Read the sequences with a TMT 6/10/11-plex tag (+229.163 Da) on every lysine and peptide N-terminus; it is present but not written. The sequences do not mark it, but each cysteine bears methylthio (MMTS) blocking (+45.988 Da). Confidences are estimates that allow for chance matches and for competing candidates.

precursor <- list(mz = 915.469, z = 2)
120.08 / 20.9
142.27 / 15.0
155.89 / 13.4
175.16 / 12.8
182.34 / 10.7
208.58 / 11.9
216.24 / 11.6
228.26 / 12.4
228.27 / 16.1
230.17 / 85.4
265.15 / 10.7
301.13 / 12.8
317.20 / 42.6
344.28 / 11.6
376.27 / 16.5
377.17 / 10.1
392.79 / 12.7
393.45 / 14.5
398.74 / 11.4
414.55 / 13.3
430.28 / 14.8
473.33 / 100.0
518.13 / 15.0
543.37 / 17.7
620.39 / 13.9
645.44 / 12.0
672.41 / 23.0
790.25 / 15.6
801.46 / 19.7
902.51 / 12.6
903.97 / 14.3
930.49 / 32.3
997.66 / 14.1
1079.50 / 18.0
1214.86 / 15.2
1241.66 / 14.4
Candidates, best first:
1) SILEEECMFPK (confident)
PTMs: only the fixed ones; Elemental formula: C75[13C]8H134N14[15N]2O23S3; Monoisotopic mass: 1828.9179 Da; Explained intensity: 58%; Cleavages seen: 10 of 10; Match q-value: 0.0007; Observed mass: 1828.923 Da; Order taken from the database: none
Assigned peaks: {"120.08": "imm. F", "230.17": "tag ion", "317.20": "b1", "376.27": "y1", "430.28": "b2", "473.33": "y2", "543.37": "b3", "620.39": "y3", "672.41": "b4", "801.46": "b5", "902.51": "a6", "930.49": "b6", "1079.50": "b7"}

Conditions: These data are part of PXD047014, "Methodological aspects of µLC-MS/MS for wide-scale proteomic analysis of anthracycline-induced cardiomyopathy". The sample was taken from Oryctolagus cuniculus. LV myocardium lysed in SDC/urea, TCEP/MMTS, acetone precipitation, Lys-C/trypsin digestion, TMT 10-plex labelling and pooling, high-pH reversed-phase fractionation, microflow (HALO C18, 1 mm) or nanoflow LC on Q Exactive Plus, positive mode MS2. Sample details: strain: New Zealand White; material: left ventricular myocardium; tmt channels: daunorubicin-treated and saline control, 3 animals each. Digested with trypsin. MS2 fragmentation method: HCD.